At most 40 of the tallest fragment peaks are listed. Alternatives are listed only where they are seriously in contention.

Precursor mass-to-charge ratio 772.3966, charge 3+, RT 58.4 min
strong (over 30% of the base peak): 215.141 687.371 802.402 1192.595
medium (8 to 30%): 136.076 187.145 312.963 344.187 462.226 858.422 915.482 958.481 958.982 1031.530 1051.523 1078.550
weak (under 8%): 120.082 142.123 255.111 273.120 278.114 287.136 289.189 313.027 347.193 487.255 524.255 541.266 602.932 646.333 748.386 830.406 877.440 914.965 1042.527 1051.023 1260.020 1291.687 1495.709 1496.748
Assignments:
ion	m/z
y3	347.193
y4	462.226
y6	687.371
y6 2+	344.187
y7	802.402
y8	915.482
y9	1078.550
y10	1192.595
y11 2+	646.333
y13 2+	748.386
y15 2+	858.422
y16 2+	914.965
y17 2+	958.481
y19 2+	1051.023
b2	215.141
b5	487.255
b9	877.440
b14-NH3	1496.748
a2	187.145
int(GQS-H2O)	255.111
int(GQS)	273.120
int(NY)	278.114
int(TGQ)	287.136
int(FVNY)	524.255
int(PKDAE)	541.266
immonium F	120.082
immonium Y	136.076
y17 2+ M+1	958.982
Best hit: ITGQSLGYGFVNYIDPKDAEK - confident
Molecular formula: C105H159N25O34
Monoisotopic mass: 2314.1481 Da

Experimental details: Organism of origin: Homo sapiens. Digestion enzyme: trypsin. Fragmentation mode: HCD.